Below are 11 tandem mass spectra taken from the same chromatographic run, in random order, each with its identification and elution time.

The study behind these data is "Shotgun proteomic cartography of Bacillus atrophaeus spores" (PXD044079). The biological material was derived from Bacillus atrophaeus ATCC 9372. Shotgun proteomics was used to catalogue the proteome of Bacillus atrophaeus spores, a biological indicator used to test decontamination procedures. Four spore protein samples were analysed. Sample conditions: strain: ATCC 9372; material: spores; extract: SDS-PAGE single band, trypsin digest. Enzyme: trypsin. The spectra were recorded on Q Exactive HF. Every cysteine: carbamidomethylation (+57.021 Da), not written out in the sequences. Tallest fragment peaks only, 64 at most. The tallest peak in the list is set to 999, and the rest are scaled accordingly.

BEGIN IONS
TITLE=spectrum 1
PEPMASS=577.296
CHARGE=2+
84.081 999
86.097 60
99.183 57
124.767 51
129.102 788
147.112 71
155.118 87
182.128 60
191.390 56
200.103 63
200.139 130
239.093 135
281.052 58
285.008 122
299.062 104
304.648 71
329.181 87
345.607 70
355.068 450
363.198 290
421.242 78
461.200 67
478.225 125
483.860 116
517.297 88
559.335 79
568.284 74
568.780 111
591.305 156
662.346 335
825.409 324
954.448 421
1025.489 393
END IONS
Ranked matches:
1) KAEYAIDTSR - 99%
Assigned peaks: {"Imm-K-NH3": 84.081, "Imm-L/I": 86.097, "b(2)-H2O": 182.128, "b(2)": 200.139, "b(3)": 329.181, "y(3)": 363.198, "y(4)-NH3": 461.200, "y(4)": 478.225, "parent-H2O++": 568.284, "parent-NH3++": 568.780, "y(5)": 591.305, "y(6)": 662.346, "y(7)": 825.409, "y(8)": 954.448, "y(9)": 1025.489}
Elution time: 29.1 minutes

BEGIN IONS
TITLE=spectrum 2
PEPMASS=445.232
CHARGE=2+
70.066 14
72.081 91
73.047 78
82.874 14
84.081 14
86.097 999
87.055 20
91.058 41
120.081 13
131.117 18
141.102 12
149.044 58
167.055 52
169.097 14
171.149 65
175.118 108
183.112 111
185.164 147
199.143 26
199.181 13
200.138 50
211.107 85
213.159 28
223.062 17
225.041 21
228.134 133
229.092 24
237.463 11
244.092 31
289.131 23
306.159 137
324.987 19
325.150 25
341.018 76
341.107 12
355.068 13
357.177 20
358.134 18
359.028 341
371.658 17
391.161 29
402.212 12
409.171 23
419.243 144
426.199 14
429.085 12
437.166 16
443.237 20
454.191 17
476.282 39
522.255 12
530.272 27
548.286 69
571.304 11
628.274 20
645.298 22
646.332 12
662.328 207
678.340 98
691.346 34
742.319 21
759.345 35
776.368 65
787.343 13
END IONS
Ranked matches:
1) LNNEIMR - 99%
Assigned peaks: {"Imm-L/I": 86.097, "Imm-N": 87.055, "y(1)": 175.118, "a(2)": 200.138, "b(2)-NH3": 211.107, "b(2)": 228.134, "internal NN": 229.092, "internal NE": 244.092, "y(2)-NH3": 289.131, "y(2)": 306.159, "b(3)-NH3": 325.150, "internal NEI": 357.177, "internal NNE": 358.134, "y(3)": 419.243, "b(4)-NH3": 454.191, "y(4)-H2O": 530.272, "y(4)": 548.286, "y(5)-NH3": 645.298, "y(5)": 662.328, "y(6)-NH3": 759.345, "y(6)": 776.368}
Elution time: 38.3 minutes

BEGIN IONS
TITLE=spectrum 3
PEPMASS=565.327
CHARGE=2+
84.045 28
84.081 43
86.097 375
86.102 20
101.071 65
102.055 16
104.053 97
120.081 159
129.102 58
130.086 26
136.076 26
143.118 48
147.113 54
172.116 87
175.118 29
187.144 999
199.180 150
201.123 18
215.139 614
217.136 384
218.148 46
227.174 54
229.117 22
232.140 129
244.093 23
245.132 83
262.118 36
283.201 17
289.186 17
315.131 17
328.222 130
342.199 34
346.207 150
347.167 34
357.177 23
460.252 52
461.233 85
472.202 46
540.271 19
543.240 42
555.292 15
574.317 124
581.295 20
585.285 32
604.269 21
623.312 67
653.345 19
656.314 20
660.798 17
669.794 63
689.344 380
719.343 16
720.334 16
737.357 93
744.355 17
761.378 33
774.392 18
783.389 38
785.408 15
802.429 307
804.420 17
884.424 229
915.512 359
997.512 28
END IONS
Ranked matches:
1) TLLIDLDGAAK - 99%
Assigned peaks: {"Imm-K-NH3": 84.081, "Imm-L/I": 86.097, "y(1)-H2O": 129.102, "y(1)-NH3": 130.086, "y(1)": 147.113, "a(2)": 187.144, "internal LL-CO": 199.180, "y(2)-NH3": 201.123, "b(2)": 215.139, "y(2)": 218.148, "internal LL": 227.174, "internal ID": 229.117, "internal DGA": 244.093, "y(3)": 289.186, "internal DGAA": 315.131, "b(3)": 328.222, "internal LID": 342.199, "y(4)": 346.207, "internal LDGA": 357.177, "y(5)": 461.233, "y(6)": 574.317, "y(7)": 689.344, "y(8)-NH3": 785.408, "y(8)": 802.429, "y(9)": 915.512}
Elution time: 95.7 minutes

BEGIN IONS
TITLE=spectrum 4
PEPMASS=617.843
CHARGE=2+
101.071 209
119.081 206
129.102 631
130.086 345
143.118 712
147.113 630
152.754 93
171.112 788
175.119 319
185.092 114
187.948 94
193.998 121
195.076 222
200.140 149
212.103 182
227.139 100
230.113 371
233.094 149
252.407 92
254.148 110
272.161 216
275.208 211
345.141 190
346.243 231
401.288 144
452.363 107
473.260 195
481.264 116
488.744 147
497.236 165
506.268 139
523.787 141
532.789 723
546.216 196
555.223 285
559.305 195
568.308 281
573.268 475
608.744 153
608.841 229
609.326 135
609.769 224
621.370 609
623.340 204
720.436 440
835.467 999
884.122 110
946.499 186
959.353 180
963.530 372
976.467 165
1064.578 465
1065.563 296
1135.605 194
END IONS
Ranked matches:
1) VATQDVFQAKK - 99%
Assigned peaks: {"Imm-Q": 101.071, "y(1)-H2O": 129.102, "y(1)-NH3": 130.086, "a(2)": 143.118, "y(1)": 147.113, "b(2)": 171.112, "internal AK": 200.140, "internal TQ-H2O": 212.103, "internal TQ": 230.113, "b(3)-H2O": 254.148, "b(3)": 272.161, "y(2)": 275.208, "internal TQD": 345.141, "y(3)": 346.243, "y(8)-H2O++": 473.260, "b(5)-H2O": 497.236, "y(9)-H2O++": 523.787, "y(9)++": 532.789, "y(10)-H2O++": 559.305, "y(10)++": 568.308, "parent-H2O++": 608.841, "parent-NH3++": 609.326, "y(5)": 621.370, "y(6)": 720.436, "y(7)": 835.467, "y(8)-NH3": 946.499, "y(8)": 963.530, "y(9)": 1064.578, "y(10)": 1135.605}
Elution time: 36.2 minutes

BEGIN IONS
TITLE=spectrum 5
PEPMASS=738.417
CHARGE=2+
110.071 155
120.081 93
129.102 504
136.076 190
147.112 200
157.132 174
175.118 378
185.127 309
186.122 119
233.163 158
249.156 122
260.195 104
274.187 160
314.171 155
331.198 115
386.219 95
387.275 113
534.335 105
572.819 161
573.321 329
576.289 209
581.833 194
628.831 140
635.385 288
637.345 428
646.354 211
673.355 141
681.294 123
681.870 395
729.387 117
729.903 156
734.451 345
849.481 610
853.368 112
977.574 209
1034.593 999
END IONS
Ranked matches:
1) LAEQGKDVTFLVR - 99%
Assigned peaks: {"Imm-F": 120.081, "a(2)": 157.132, "y(1)": 175.118, "b(2)": 185.127, "internal GK": 186.122, "y(2)": 274.187, "b(3)": 314.171, "y(3)": 387.275, "y(4)": 534.335, "y(10)-H2O++": 572.819, "y(10)-NH3++": 573.321, "y(10)++": 581.833, "y(5)": 635.385, "y(11)-H2O++": 637.345, "y(11)++": 646.354, "y(12)-NH3++": 673.355, "y(12)++": 681.870, "parent-NH3++": 729.903, "y(6)": 734.451, "y(7)": 849.481, "y(8)": 977.574, "y(9)": 1034.593}
Elution time: 67.8 minutes

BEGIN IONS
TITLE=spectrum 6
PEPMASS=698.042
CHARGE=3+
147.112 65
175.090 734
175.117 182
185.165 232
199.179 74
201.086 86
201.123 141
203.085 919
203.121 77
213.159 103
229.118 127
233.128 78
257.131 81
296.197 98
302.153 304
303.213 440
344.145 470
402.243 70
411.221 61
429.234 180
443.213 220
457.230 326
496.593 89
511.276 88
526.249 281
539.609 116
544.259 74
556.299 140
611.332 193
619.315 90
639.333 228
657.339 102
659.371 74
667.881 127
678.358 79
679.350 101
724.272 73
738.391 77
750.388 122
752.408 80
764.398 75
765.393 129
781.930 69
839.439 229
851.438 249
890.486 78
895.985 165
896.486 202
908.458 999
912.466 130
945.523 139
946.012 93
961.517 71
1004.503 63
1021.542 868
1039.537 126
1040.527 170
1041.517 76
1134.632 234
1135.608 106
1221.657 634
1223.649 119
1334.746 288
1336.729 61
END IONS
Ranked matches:
1) AMVIDDIISIIGTANFDKR - 99%
Assigned peaks: {"a(2)": 175.090, "y(1)": 175.117, "internal VI-CO": 185.165, "internal IS": 201.123, "b(2)": 203.085, "internal VI": 213.159, "internal ID": 229.118, "b(3)": 302.153, "y(2)": 303.213, "internal IDD": 344.145, "internal DIIS": 429.234, "internal VIDD": 443.213, "internal IDDI": 457.230, "y(9)++": 511.276, "y(11)++": 611.332, "y(12)++": 667.881, "y(5)": 679.350, "y(6)": 750.388, "y(14)++": 781.930, "y(15)++": 839.439, "y(7)": 851.438, "y(16)++": 895.985, "y(16)++ isotope": 896.486, "y(8)": 908.458, "y(17)++": 945.523, "y(9)-NH3": 1004.503, "y(9)": 1021.542, "y(10)": 1134.632, "y(11)": 1221.657, "y(12)": 1334.746}
Elution time: 120.2 minutes

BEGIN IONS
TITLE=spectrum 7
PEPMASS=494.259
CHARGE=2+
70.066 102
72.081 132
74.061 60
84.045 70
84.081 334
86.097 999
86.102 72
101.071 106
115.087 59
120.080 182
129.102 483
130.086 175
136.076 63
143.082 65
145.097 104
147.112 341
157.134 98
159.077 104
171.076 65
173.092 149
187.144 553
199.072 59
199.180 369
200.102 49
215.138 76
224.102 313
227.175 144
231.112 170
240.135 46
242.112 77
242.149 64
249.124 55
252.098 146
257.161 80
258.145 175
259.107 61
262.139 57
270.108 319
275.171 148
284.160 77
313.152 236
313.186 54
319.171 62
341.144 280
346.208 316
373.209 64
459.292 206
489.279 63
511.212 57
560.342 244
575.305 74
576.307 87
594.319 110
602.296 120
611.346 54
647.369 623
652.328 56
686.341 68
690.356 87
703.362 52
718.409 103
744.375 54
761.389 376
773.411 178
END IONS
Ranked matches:
1) [Gln->pyro-Glu]-QSAASTIAQK - 99%
Assigned peaks: {"Imm-T": 74.061, "a(1)": 84.045, "Imm-K-NH3": 84.081, "Imm-L/I": 86.097, "Imm-Q": 101.071, "internal AA-CO": 115.087, "y(1)-H2O": 129.102, "y(1)-NH3": 130.086, "internal AA": 143.082, "y(1)": 147.112, "internal SA": 159.077, "a(2)": 171.076, "internal TI-CO": 187.144, "b(2)": 199.072, "internal AQ": 200.102, "internal TI": 215.138, "a(3)": 242.112, "b(3)-H2O": 252.098, "y(2)-H2O": 257.161, "y(2)-NH3": 258.145, "b(3)": 270.108, "y(2)": 275.171, "a(4)": 313.152, "internal IAQ": 313.186, "b(4)": 341.144, "y(3)": 346.208, "internal ASTI": 373.209, "y(4)": 459.292, "b(6)-H2O": 511.212, "y(5)": 560.342, "y(6)": 647.369, "y(7)": 718.409}
Elution time: 43.5 minutes

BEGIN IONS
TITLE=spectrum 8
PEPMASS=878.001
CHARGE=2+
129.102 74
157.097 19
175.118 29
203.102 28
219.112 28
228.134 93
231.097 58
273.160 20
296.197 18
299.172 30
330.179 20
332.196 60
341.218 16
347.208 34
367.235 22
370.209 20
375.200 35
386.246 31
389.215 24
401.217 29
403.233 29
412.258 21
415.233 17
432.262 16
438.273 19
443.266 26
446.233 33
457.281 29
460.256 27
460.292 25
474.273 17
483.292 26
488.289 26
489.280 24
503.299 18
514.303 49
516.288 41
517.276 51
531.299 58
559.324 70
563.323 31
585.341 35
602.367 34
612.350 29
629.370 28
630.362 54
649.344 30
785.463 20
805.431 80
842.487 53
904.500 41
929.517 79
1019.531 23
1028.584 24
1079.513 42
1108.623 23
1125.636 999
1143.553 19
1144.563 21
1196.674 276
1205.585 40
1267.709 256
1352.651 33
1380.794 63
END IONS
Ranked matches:
1) GVAFLAAPVSGGVIGAVNR - 99%
Assigned peaks: {"a(2)": 129.102, "b(2)": 157.097, "y(1)": 175.118, "internal AF": 219.112, "b(3)": 228.134, "internal AFL": 332.196, "internal VIGA": 341.218, "a(4)": 347.208, "b(4)": 375.200, "internal AFLA": 403.233, "a(5)": 460.292, "b(5)": 488.289, "y(5)": 516.288, "b(6)": 559.324, "y(12)++": 563.323, "a(7)": 602.367, "b(7)-H2O": 612.350, "y(6)": 629.370, "b(7)": 630.362, "y(8)": 785.463, "y(9)": 842.487, "y(10)": 929.517, "y(11)": 1028.584, "b(13)-H2O": 1108.623, "y(12)": 1125.636, "y(13)": 1196.674, "y(14)": 1267.709, "y(15)": 1380.794}
Elution time: 109.0 minutes

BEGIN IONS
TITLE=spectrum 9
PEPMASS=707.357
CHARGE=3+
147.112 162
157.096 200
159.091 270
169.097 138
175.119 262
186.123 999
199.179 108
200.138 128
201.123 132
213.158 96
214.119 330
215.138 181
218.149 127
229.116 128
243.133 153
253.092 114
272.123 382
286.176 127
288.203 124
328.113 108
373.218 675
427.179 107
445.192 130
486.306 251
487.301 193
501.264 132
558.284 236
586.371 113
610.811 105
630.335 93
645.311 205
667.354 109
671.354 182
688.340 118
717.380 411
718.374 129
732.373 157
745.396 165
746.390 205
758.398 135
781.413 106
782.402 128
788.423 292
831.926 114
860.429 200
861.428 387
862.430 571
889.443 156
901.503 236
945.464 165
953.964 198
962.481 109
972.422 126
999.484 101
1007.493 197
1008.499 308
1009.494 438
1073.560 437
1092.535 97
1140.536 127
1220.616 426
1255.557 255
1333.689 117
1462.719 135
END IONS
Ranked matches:
1) NVEDTVELFGDIAGAKNEAK - 99%
Assigned peaks: {"y(1)": 147.112, "a(2)": 186.123, "y(2)-H2O": 200.138, "y(2)-NH3": 201.123, "b(2)": 214.119, "y(2)": 218.149, "internal VEDT": 445.192, "y(12)++": 610.811, "y(13)++": 667.354, "y(7)": 717.380, "y(15)++": 781.413, "y(8)": 788.423, "y(16)++": 831.926, "y(17)++": 889.443, "y(9)": 901.503, "y(18)-NH3++": 945.464, "y(18)++": 953.964, "y(10)-NH3": 999.484, "y(11)": 1073.560, "y(12)": 1220.616, "y(13)": 1333.689, "y(14)": 1462.719}
Elution time: 106.8 minutes

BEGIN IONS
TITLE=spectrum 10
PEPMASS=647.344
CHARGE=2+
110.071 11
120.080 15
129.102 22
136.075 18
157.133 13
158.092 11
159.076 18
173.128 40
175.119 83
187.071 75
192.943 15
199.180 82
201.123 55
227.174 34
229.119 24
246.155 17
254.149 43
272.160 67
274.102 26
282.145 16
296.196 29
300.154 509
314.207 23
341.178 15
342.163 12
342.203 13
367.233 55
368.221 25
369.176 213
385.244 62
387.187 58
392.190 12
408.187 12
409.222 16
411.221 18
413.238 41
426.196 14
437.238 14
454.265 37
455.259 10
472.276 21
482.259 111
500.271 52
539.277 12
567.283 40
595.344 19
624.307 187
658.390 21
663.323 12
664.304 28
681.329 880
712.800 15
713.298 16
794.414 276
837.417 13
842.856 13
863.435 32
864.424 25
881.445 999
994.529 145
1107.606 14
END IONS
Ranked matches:
1) ADLISIGGGTYAR - 99%
Assigned peaks: {"Imm-Y": 136.075, "y(1)-NH3": 158.092, "a(2)": 159.076, "internal IS-CO": 173.128, "y(1)": 175.119, "b(2)": 187.071, "internal LI-CO": 199.180, "internal IS": 201.123, "internal LI": 227.174, "internal DL": 229.119, "y(2)": 246.155, "a(3)": 272.160, "b(3)-H2O": 282.145, "internal LIS-H2O": 296.196, "b(3)": 300.154, "internal LIS": 314.207, "internal DLI": 342.203, "a(4)": 385.244, "y(3)-NH3": 392.190, "y(3)": 409.222, "b(4)": 413.238, "a(5)": 472.276, "b(5)-H2O": 482.259, "b(5)": 500.271, "y(5)": 567.283, "b(6)-H2O": 595.344, "y(6)": 624.307, "y(7)-H2O": 663.323, "y(7)-NH3": 664.304, "y(7)": 681.329, "y(8)": 794.414, "y(9)-H2O": 863.435, "y(9)-NH3": 864.424, "y(9)": 881.445, "y(10)": 994.529, "y(11)": 1107.606}
Elution time: 83.1 minutes

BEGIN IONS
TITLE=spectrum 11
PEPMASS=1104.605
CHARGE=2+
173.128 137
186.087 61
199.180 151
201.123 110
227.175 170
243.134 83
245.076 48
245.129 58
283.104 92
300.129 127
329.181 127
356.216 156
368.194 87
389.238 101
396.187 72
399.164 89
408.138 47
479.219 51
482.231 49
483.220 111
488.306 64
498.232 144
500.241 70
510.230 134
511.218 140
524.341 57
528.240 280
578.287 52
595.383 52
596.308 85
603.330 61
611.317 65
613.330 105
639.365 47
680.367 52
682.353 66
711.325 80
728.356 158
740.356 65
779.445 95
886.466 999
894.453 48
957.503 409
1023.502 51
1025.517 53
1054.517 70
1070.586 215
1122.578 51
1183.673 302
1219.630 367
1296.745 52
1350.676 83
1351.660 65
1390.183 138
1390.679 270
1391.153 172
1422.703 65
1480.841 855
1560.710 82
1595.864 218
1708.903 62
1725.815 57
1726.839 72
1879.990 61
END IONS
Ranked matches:
1) TVQGNLDPSILLAPWDVIEK - 99%
Assigned peaks: {"a(2)": 173.128, "internal QG": 186.087, "internal IL-CO": 199.180, "b(2)": 201.123, "internal IL": 227.175, "internal IE": 243.134, "internal QGN": 300.129, "b(3)": 329.181, "b(4)-H2O": 368.194, "y(3)": 389.238, "internal PWD": 399.164, "b(5)-H2O": 482.231, "b(5)-NH3": 483.220, "y(4)": 488.306, "internal PWDV": 498.232, "b(5)": 500.241, "internal PSILL": 524.341, "internal PSILLA": 595.383, "b(6)-NH3": 596.308, "y(5)": 603.330, "internal PWDVI": 611.317, "b(6)": 613.330, "b(7)-NH3": 711.325, "b(7)": 728.356, "internal PWDVIE": 740.356, "y(7)": 886.466, "y(8)": 957.503, "b(10)": 1025.517, "y(9)": 1070.586, "y(10)": 1183.673, "y(11)": 1296.745, "y(13)": 1480.841, "y(14)": 1595.864, "y(17)": 1879.990}
Elution time: 121.6 minutes